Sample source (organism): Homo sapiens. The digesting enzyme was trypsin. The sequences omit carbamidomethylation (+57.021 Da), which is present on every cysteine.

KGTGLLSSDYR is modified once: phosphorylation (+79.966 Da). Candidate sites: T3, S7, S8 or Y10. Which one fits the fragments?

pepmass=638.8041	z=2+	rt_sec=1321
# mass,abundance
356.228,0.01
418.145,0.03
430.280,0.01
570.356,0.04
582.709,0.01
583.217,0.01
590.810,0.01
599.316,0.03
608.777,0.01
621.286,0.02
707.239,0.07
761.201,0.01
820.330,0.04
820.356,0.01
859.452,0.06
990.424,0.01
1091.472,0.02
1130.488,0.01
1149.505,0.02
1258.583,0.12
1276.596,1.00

Placement on Y10 fits y2 at 418.145 and b9 at 859.452; placement on S8 does not. Y10 fits y2 at 418.145 and b9 at 859.452; the alternative, S7, fails to. Putting the modification on Y10 matches y5 at 707.239, y6 at 820.330 and b9 at 859.452; putting it on T3 does not. The modification lies on Y10, hence KGTGLLSSDY[+79.9663]R.

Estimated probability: 99%
Fragment annotation:
  418.145 y2
  707.239 y5
  820.330 y6
  990.424 y8
  1091.472 y9
  570.356 b6
  859.452 b9
  1130.488 y10-18